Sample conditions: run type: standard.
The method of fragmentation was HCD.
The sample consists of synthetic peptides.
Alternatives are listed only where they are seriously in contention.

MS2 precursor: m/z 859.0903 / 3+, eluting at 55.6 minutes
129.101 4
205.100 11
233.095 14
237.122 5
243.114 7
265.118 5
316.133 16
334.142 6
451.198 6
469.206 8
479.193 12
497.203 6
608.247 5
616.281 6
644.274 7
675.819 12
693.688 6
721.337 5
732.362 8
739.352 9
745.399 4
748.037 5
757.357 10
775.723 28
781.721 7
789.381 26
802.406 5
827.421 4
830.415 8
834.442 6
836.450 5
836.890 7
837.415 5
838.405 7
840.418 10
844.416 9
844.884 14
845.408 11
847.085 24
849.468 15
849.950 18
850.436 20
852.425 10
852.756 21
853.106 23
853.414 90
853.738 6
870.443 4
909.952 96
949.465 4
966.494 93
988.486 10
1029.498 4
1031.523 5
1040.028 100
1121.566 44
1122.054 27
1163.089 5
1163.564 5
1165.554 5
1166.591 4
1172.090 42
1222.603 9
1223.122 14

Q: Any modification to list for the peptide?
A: No reportable modification.

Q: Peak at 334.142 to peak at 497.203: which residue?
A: A gap of 163.061 fits tyrosine (Y), residue mass 163.063.

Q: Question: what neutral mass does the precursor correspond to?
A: Multiplying (m/z − 1.00728) by 3 gives a neutral mass of 2574.249 Da.

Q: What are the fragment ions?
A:
  129.101 y1-H2O
  205.100 a2
  233.095 b2
  237.122 TY-CO internal
  265.118 TY internal
  316.133 b3-H2O
  334.142 b3
  479.193 b4-H2O
  497.203 b4
  616.281 a5
  644.274 b5
  675.819 y12²⁺
  732.362 y13²⁺
  739.352 b6-H2O
  748.037 y19³⁺
  757.357 b6
  781.721 y20³⁺
  789.381 y14²⁺
  852.425 b7-H2O
  853.414 y15²⁺
  870.443 b7
  909.952 y16²⁺
  966.494 y17²⁺
  1031.523 y18-NH3²⁺
  1040.028 y18²⁺
  1121.566 y19²⁺
  1163.089 y20-H2O²⁺
  1163.564 y20-NH3²⁺
  1165.554 y10
  1172.090 y20²⁺
  1222.603 y21²⁺

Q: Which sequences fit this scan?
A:
1. MTTYFLIQNLNATEDEIMGRSK | very strong